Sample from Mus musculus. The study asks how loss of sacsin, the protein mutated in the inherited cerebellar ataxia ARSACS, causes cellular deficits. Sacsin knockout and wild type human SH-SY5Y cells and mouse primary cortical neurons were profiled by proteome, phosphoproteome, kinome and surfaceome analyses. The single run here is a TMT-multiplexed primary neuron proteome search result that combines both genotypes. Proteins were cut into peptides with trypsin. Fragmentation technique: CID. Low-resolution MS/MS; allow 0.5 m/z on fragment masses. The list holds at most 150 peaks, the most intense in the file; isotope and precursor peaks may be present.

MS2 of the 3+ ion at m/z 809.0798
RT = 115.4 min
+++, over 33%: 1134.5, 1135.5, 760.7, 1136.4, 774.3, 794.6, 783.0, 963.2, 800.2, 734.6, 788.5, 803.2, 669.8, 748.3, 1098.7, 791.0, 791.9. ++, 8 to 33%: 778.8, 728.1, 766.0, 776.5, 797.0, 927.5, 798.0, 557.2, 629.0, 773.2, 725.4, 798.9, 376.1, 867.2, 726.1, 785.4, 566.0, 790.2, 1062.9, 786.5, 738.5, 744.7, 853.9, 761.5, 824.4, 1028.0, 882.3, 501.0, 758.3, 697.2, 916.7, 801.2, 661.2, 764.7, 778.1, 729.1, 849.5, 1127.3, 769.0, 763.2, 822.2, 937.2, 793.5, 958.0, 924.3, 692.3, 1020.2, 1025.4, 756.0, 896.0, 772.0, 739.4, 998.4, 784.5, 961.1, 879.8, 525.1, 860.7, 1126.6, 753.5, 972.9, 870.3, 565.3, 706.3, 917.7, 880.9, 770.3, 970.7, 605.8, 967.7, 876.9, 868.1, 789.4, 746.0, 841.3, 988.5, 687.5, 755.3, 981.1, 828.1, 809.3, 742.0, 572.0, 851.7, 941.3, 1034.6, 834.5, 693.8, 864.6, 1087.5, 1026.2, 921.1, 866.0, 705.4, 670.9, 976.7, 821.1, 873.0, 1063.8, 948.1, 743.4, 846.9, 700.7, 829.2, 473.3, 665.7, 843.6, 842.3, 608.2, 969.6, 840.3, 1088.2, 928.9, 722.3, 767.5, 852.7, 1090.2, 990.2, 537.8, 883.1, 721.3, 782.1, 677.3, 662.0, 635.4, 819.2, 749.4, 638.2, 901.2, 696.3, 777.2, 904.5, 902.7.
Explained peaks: nothing assigned
Peptide call: no confident match